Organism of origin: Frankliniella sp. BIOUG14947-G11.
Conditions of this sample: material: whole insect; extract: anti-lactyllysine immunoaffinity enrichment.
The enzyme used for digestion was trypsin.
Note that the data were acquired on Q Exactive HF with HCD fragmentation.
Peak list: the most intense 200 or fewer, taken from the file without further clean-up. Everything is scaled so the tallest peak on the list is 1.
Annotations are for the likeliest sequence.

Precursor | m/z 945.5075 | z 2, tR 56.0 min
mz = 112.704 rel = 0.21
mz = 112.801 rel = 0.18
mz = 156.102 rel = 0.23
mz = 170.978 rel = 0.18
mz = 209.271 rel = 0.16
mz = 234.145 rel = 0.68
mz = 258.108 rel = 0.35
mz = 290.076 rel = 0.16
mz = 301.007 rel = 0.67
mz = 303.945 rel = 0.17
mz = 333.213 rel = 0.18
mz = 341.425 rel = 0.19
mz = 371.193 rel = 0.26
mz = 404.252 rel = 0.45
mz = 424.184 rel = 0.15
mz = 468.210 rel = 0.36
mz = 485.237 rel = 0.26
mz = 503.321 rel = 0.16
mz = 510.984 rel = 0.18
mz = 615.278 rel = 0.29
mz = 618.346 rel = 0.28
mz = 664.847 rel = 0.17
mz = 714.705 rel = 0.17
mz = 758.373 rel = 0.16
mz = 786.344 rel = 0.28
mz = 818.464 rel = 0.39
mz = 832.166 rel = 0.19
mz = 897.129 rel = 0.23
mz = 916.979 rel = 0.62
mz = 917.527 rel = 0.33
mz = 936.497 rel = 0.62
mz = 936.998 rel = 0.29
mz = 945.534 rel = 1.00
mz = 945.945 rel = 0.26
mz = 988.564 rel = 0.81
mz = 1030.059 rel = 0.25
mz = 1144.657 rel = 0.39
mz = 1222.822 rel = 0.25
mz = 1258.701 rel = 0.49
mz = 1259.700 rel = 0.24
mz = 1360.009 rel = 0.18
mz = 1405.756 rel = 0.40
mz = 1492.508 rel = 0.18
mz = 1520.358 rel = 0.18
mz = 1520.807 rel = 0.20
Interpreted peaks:
| m/z | ion |
|---|---|
| 234.145 | y2 |
| 333.213 | y3 |
| 404.252 | y4 |
| 503.321 | y5 |
| 618.346 | y6 |
| 818.464 | y7 |
| 917.527 | y8 |
| 988.564 | y9 |
| 1144.657 | y11 |
| 1258.701 | y12 |
| 1405.756 | y13 |
| 258.108 | b2 |
| 371.193 | b3 |
| 485.237 | b4 |
| 468.210 | b4-NH3 |
| 615.278 | b5-NH3 |
| 786.344 | b7-NH3 |
| 936.497 | p-H2O^2 |
| 936.998 | p-H2O^2 isotope |
| 1259.700 | y12 isotope |
Match: QELNFNGVAVK(+72.02)DVAVSK 0.90
Modified residues: lactylation on K11; Chemical formula: C83H136N22O28; Calculated mass: 1888.9894 Da; Bonds covered: 13 of 16; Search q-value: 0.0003; From protein: Allergen Cr-PI-like (LOC113214392, A0A6J1TCU3); Precursor neutral mass: 1889.000 Da; Order not fixed by the main ion series: Q1-E2, G7-V8, S16-K17